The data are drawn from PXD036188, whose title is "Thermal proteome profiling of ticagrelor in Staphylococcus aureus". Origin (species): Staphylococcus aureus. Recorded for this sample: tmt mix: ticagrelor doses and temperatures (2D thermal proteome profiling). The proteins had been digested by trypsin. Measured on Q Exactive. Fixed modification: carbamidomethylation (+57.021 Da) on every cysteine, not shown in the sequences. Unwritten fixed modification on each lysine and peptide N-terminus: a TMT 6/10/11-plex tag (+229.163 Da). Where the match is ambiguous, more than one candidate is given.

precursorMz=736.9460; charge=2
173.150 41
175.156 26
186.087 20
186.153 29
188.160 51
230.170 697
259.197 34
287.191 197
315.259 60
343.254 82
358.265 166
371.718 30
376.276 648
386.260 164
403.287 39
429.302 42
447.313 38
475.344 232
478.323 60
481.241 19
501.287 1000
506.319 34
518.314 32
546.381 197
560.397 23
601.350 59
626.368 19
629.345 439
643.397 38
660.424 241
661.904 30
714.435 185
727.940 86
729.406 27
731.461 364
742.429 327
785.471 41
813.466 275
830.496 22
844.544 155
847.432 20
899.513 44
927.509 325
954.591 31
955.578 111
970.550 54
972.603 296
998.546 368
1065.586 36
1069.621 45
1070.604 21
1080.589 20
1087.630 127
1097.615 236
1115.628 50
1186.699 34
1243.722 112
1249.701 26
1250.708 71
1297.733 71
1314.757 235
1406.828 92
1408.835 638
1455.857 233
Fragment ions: [(376.276, "y1 +K"), (475.344, "y2 +V"), (546.381, "y3 +A"), (660.424, "y4 +N"), (731.461, "y5 +A"), (844.544, "y6 +L"), (972.603, "y7 +Q"), (1087.630, "y8 +D"), (1186.699, "y9 +V"), (287.191, "b1 +G"), (386.260, "b2 +V"), (501.287, "b3 +D"), (629.345, "b4 +Q"), (742.429, "b5 +L"), (813.466, "b6 +A"), (927.509, "b7 +N"), (998.546, "b8 +A"), (1097.615, "b9 +V"), (643.397, "y4-NH3"), (714.435, "y5-NH3"), (955.578, "y7-NH3"), (1069.621, "y8-H2O"), (1070.604, "y8-NH3"), (1080.589, "b9-NH3"), (259.197, "a1"), (358.265, "a2"), (601.350, "a4"), (785.471, "a6"), (899.513, "a7"), (970.550, "a8"), (727.940, "p-H2O^2"), (186.087, "AN internal"), (230.170, "whole tag")]
Candidate: GVDQLANAVK, probability 99%
Modifications: only the fixed ones; Monoisotopic mass: 1471.8764 Da; Intensity explained: 76%; Bond coverage: 9 of 9; Precursor neutral mass: 1471.877 Da